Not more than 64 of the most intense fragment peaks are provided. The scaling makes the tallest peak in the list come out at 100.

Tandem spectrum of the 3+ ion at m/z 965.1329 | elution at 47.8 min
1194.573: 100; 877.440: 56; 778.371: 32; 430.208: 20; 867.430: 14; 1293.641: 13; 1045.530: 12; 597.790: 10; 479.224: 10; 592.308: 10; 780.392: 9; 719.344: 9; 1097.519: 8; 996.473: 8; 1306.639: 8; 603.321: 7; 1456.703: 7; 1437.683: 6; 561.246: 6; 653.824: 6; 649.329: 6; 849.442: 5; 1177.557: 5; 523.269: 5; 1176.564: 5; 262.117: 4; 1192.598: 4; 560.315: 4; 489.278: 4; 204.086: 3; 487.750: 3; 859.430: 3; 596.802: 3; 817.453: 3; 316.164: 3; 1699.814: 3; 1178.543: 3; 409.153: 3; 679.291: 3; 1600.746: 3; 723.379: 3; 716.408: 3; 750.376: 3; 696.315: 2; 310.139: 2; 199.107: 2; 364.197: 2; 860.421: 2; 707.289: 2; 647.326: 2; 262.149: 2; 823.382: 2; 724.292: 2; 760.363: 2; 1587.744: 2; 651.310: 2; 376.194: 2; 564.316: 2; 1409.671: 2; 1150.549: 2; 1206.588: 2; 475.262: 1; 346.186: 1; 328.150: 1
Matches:
1) [Delta:H(2)C(2)]-LSHDLGEVPAFNMYVPTESGYASNLR: highly likely
PTMs: an acetaldehyde adduct on the N-terminus
Theoretical neutral mass: 2892.3752 Da
Precursor mass error: +0.6 ppm
Bonds covered: 20 of 25
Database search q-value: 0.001
Protein match: Larval serum protein 2 (Lsp2, Q24388)
Protein positions: 275-300
Taxon: Drosophila melanogaster
Neutral mass: 2892.377 Da
Stretches of unproven order: L1-H3, S23-R26
Assigned peaks: y4 489.278 | y5 560.315 | y6 723.379 | y7 780.392 | y8 867.430 | y9 996.473 | y10 1097.519 | y11 1194.573 | y11++ 597.790 | y12 1293.641 | y12++ 647.326 | y13 1456.703 | y14 1587.744 | b3 364.197 | b4 479.224 | b5 592.308 | b6 649.329 | b7 778.371 | b8 877.440 | b9++ 487.750 | b10 1045.530 | b10++ 523.269 | b11 1192.598 | b11++ 596.802 | b12 1306.639 | b12++ 653.824 | b13 1437.683 | b13++ 719.344 | b14 1600.746 | b15 1699.814 | y11-H2O 1176.564 | y11-NH3 1177.557 | b3-H2O 346.186 | b6-H2O++ 316.164 | b7-H2O 760.363 | b8-H2O 859.430 | a5 564.316 | a7 750.376 | a8 849.442 | internal PT 199.107 | internal FN 262.117 | internal PTE-H2O 310.139 | internal PTE 328.150 | internal NMY 409.153 | internal PAFN 430.208 | internal PAFNM 561.246

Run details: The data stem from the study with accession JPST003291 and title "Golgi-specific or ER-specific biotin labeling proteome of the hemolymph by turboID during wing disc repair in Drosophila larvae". Source species: Drosophila melanogaster. Sample details: material: larval hemolymph; genotype: fat body Mgat2-V5-TurboID (Golgi-targeted); treatment: wing disc ablation. The sample was digested using trypsin. Fragmentation was carried out by HCD, with Q Exactive as the instrument.